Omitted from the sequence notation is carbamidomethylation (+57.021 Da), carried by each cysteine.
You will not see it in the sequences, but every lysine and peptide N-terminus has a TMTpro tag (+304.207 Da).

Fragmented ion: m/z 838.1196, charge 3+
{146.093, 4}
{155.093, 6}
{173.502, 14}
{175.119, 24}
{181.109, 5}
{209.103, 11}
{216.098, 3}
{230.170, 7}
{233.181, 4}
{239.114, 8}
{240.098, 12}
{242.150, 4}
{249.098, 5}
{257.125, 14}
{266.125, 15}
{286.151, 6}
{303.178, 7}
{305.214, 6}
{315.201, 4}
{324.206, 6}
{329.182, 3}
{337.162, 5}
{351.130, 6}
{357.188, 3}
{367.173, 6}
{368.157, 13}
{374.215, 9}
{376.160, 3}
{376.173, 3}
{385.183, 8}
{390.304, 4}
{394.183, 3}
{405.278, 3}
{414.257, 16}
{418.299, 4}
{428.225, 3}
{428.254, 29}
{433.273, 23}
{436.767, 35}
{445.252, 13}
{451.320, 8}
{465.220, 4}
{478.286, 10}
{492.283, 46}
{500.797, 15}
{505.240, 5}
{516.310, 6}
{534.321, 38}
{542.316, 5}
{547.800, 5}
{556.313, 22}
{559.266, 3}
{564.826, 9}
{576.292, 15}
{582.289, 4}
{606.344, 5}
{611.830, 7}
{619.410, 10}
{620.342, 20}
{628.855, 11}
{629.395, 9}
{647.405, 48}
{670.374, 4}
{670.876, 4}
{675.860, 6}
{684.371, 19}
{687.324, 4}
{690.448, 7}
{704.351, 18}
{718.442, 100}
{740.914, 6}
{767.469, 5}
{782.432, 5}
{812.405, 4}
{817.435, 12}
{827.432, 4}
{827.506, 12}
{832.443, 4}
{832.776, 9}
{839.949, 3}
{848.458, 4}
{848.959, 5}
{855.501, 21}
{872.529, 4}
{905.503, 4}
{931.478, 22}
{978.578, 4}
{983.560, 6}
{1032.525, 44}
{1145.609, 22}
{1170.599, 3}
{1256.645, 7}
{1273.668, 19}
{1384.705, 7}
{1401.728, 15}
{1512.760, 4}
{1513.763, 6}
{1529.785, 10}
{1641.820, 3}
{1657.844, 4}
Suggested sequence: QTIAHQQQQLTNLQMAAQR
Confidence: 0.99
Modifications: only the fixed ones
Elemental formula: C99[13C]7H179N33[15N]2O33S
Source protein: Isoform 2 of Poly(U)-binding-splicing factor PUF60 (Puf60, Q9WV25-2)
Protein positions: 91-109
Taxon: Rattus norvegicus
Observed mass: 2511.337 Da
Fragment annotation:
- y1, 175.119
- int AH-CO, 181.109
- int AH, 209.103
- int TN, 216.098
- int QL, 242.150
- int QQ, 257.125
- int HQ, 266.125
- y2-NH3, 286.151
- y2, 303.178
- whole tag, 305.214
- int LTN, 329.182
- int AHQ, 337.162
- y3-NH3, 357.188
- y3, 374.215
- int QQQ, 385.183
- int HQQ, 394.183
- a1, 405.278
- y4-NH3, 428.225
- b5²⁺, 428.254
- b1, 433.273
- y4, 445.252
- int AHQQ, 465.220
- b6²⁺, 492.283
- b2-H2O, 516.310
- b2, 534.321
- b7-NH3²⁺, 547.800
- b7²⁺, 556.313
- y5-NH3, 559.266
- y5, 576.292
- b8-NH3²⁺, 611.830
- a3, 619.410
- b8²⁺, 620.342
- b3-H2O, 629.395
- b3, 647.405
- b9-NH3²⁺, 675.860
- b9²⁺, 684.371
- y6-NH3, 687.324
- a4, 690.448
- y6, 704.351
- b4, 718.442
- b10²⁺, 740.914
- b11-H2O²⁺, 782.432
- y7, 817.435
- a5, 827.506
- precursor-NH3³⁺, 832.443
- precursor-NH3³⁺+i, 832.776
- b12-NH3²⁺, 839.949
- b12²⁺, 848.458
- b12²⁺+i, 848.959
- b5, 855.501
- y8, 931.478
- b6, 983.560
- y9, 1032.525
- y10, 1145.609
- y11-NH3, 1256.645
- y11, 1273.668
- y12-NH3, 1384.705
- y12, 1401.728
- y13-NH3, 1512.760
- y13-NH3+i, 1513.763
- y13, 1529.785
- y14, 1657.844

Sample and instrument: Species sampled: Rattus norvegicus. Proteins were digested with trypsin. Instrument: Orbitrap Fusion (fragmentation by HCD).